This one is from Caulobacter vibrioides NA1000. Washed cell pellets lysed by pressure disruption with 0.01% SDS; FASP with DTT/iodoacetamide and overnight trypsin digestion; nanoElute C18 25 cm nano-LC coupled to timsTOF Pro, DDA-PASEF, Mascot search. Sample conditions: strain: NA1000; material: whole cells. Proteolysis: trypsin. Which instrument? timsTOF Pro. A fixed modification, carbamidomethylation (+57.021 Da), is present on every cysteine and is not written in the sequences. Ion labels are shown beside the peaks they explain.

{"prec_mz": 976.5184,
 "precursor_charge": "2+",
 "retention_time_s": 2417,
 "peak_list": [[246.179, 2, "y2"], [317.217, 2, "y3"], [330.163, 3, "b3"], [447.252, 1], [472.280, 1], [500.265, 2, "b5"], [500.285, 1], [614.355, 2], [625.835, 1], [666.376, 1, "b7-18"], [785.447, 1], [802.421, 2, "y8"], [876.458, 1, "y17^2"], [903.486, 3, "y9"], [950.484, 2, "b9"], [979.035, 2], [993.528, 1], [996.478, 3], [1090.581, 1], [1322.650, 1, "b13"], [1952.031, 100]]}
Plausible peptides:
* VTELGIAEHVTGDIAEAVK [strong, 90%]
Error: -2.0 ppm
Backbone bonds with an ion: 9 of 18
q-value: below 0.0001
Species: Caulobacter vibrioides
Order not shown by the fragments: V1-T2, L4-G5, I6-H9, G12-D13, I14-E16, V18-K19